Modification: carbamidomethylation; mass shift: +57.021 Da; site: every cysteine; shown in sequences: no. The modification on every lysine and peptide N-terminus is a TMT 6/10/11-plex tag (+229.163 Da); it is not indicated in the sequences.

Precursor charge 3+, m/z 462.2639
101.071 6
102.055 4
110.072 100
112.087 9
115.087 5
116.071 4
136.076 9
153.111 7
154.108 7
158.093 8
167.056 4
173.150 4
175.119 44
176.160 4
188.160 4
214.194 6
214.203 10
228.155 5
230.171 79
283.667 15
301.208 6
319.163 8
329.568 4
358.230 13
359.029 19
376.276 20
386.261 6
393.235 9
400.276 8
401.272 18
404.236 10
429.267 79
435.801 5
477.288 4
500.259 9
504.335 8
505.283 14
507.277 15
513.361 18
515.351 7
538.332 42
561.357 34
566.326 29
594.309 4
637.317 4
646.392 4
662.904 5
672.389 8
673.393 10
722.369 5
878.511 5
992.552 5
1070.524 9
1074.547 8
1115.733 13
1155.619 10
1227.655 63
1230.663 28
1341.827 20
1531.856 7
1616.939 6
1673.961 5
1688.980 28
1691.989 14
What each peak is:
m/z 101.071: immonium Q
m/z 112.087: immonium R-NH3
m/z 136.076: immonium Y
m/z 158.093: y1-NH3
m/z 175.119: y1
m/z 230.171: cleaved tag
m/z 393.235: b1
m/z 507.277: b2
m/z 515.351: y2-NH3
m/z 594.309: b3
m/z 646.392: y3-NH3
m/z 722.369: b4
m/z 878.511: y5
m/z 992.552: y6
Top candidate: YNSQMKR (confidence 90%)
Mods: only the fixed ones; Elemental formula: C54[13C]8H103N15[15N]2O16S; Theoretical neutral mass: 1383.7698 Da; Matched intensity: 21%; Taxon: Homo sapiens; Neutral mass: 1383.770 Da

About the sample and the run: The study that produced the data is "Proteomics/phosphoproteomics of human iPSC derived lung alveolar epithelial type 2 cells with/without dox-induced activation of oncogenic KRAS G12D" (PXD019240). The sample is from Homo sapiens. The enzyme used for digestion was trypsin. MS/MS acquired on Q Exactive HF-X. Fragment peaks have been charge-reduced to 1+ wherever their charge could be determined.